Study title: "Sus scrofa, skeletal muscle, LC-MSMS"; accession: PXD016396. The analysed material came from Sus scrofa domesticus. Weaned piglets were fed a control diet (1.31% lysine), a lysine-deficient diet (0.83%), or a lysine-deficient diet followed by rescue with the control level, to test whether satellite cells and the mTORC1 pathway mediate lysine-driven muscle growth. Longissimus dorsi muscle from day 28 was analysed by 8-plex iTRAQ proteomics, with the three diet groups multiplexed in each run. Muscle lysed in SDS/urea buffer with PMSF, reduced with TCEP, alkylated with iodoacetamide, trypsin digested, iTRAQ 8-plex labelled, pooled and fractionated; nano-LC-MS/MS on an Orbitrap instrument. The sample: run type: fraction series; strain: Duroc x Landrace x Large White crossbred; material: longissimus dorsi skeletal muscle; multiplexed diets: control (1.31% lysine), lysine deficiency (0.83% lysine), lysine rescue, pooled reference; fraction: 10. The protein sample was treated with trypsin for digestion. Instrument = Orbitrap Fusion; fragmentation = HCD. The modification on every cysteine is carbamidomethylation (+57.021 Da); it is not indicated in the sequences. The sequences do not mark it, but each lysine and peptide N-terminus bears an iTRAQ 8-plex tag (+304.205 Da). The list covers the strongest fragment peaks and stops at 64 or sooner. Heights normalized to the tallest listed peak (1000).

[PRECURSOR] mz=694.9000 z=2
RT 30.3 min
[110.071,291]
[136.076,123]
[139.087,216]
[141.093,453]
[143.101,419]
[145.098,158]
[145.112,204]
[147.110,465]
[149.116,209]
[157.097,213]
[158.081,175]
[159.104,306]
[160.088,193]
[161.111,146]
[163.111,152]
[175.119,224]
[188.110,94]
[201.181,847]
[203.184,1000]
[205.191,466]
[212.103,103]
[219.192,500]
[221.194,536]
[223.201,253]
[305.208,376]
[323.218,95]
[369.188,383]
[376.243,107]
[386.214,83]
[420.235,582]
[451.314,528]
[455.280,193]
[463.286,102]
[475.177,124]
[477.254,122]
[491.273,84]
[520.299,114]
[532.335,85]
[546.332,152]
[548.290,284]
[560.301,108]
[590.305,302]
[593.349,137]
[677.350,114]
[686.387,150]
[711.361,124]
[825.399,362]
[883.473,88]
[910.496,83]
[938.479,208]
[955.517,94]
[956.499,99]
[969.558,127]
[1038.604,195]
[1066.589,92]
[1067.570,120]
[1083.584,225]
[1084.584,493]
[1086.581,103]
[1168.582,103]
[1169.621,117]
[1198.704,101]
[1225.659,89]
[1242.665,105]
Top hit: DGAYNIK
Confidence in the match: confident, 98%
Other possibilities: none
Modified residues: only the fixed ones; Calculated monoisotopic mass: 1387.7921 Da; Mass error: -4.8 ppm; Matched intensity: 21%; Cleavages seen: 6 of 6; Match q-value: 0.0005; Neutral mass: 1387.785 Da; Stretches of unproven order: none
What each peak is: y1 451.314; y6 969.558; b1 420.235; b2 477.254; b3 548.290; b4 711.361; b5 825.399; b6 938.479; a3 520.299; precursor-NH3²⁺ 686.387; immonium Y 136.076; intact tag 305.208